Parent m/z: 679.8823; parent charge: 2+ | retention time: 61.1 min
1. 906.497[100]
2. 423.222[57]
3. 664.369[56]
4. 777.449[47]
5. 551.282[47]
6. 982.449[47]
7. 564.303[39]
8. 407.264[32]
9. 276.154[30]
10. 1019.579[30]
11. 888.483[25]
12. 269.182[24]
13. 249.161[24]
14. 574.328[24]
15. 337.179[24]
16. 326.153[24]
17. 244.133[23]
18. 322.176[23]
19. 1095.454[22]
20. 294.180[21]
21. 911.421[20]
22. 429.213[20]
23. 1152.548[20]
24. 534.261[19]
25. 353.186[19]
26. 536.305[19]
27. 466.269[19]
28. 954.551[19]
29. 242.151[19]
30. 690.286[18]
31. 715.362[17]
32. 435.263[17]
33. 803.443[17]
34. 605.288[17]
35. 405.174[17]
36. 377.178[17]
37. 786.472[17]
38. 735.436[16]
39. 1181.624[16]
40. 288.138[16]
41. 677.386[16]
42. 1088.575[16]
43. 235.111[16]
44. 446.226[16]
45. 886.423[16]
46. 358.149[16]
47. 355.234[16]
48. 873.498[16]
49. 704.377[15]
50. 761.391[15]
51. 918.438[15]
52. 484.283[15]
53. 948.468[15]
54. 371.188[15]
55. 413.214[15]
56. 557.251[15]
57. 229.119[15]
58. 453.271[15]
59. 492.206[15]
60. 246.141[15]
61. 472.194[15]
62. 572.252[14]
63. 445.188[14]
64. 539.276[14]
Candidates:
- EPIIEILQFEK | 0.99
Modifications: none | Elemental formula: C64H103N13O19 | Theoretical neutral mass: 1357.7493 Da | Precursor error: +0.5 ppm | Share of listed intensity explained: 38% | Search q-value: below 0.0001 | Order not fixed by the main ion series: E1-I3, E10-K11
Labelled peaks: 276.154: y2 +EK; 423.222: y3 +F; 551.282: y4 +Q; 664.369: y5 +L; 777.449: y6 +I; 906.497: y7 +E; 1019.579: y8 +I; 453.271: b4; 534.261: y4-NH3; 888.483: y7-H2O; 322.176: b3-H2O; 435.263: b4-H2O; 564.303: b5-H2O; 677.386: b6-H2O; 355.234: ILQ internal; 405.174: QFE internal

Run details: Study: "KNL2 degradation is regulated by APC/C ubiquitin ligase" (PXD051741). Sample species: Arabidopsis thaliana. Enzyme used for proteolysis: trypsin. Which instrument? maXis.